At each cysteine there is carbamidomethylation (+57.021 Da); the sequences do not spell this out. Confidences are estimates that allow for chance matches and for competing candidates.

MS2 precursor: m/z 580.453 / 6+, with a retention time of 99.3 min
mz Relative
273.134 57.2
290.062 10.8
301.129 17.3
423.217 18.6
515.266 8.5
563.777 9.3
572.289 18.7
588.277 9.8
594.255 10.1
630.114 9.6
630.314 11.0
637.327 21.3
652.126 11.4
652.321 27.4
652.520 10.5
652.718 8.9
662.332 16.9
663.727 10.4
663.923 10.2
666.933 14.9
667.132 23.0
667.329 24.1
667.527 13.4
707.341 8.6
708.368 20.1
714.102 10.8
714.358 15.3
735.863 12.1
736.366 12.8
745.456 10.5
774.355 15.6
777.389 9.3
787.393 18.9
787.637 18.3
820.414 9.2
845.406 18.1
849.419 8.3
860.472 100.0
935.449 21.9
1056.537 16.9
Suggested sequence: FGQGVHHGLSEGWKETEKFGQGVHHAASQFGK
ID confidence: 0.60
Observed mass: 3476.674 Da
Marked peaks: 637.327 = y_6 | 708.368 = y_7 | 423.217 = y_8^2+ | 662.332 = y_13^2+ | 736.366 = y_14^2+ isotope | 735.863 = y_14^2+

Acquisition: Species sampled: Homo sapiens. The sample: material: reconstructed human epidermis. The peptides come from proteins digested with trypsin. Acquired on Q Exactive HF.